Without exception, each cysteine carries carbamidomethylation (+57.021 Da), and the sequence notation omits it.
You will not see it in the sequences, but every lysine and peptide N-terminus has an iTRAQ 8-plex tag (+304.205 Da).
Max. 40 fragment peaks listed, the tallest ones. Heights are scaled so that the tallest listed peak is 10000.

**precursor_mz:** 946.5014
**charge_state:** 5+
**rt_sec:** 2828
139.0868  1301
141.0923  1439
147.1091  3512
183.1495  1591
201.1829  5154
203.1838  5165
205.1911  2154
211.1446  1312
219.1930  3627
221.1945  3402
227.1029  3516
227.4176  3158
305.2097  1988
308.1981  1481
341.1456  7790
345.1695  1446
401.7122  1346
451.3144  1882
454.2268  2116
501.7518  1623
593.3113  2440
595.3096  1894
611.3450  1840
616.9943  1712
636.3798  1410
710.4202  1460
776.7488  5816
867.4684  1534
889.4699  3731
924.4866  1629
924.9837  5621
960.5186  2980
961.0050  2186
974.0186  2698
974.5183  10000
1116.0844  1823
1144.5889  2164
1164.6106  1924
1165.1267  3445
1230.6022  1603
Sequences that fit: {"SHCIAEIDKDAVPENLPPLTADFAEDKEVCK": "99%"}
Modified residues: only the fixed ones | Precursor error: -3.3 ppm | Matched intensity: 63%
Assignments: b12++ = 974.5183, int PEN = 341.1456, y15+++ = 776.7488, b11++ = 924.9837, b10++ = 889.4699, int PE = 227.1029, b10+++ = 593.3113, b15++ = 1144.5889, int PENL = 454.2268, intact tag = 305.2097, y15++ = 1164.6106, int PPLTAD = 595.3096, y1 = 451.3144, y2 = 611.3450, y14++ = 1116.0844, b11+++ = 616.9943, b6++ = 501.7518, b8 = 1230.6022, int LP-CO = 183.1495, y9++ = 867.4684, int LPP = 308.1981, y3 = 710.4202, b3++ = 345.1695, y5++ = 636.3798, b4++ = 401.7122, int LP = 211.1446

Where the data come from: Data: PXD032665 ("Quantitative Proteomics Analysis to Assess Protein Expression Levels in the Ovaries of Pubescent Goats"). The sample was obtained from Capra hircus. Recorded for this sample: strain: Anhui white goat; material: ovary; itraq mix: prepubertal and pubertal ovaries. Protease for the digest: trypsin. Acquisition was done on Q Exactive HF.